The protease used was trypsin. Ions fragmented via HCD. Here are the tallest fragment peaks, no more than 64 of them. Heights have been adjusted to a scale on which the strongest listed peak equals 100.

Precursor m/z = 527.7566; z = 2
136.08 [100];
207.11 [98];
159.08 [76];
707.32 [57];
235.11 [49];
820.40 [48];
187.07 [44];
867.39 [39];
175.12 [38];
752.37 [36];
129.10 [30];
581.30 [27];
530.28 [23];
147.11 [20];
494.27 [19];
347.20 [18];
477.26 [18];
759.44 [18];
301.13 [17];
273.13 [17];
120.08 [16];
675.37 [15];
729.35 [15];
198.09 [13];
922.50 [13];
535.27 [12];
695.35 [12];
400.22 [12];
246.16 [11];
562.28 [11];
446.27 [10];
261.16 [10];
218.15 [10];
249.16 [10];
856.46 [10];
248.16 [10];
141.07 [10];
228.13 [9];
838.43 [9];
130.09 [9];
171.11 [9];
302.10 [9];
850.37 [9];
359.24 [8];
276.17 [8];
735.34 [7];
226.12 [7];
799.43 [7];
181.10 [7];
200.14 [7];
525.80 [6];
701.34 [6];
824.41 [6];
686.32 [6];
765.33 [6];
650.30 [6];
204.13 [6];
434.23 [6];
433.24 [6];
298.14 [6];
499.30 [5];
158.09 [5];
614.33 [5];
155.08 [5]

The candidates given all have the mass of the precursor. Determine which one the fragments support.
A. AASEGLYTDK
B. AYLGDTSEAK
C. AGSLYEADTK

Answer: B
Tally of matched b and y ions: 1 for A, 8 for B and 3 for C.

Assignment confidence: very high
Fragment ions: 136.08: Imm-Y, 207.11: a2+, 707.32: y7+, 235.11: b2+, 820.40: y8+, 129.10: y1-H2O+, 147.11: y1+, 535.27: y5+, 218.15: y2+, 130.09: y1-NH3+, 200.14: y2-H2O+, 650.30: y6+, 434.23: y4+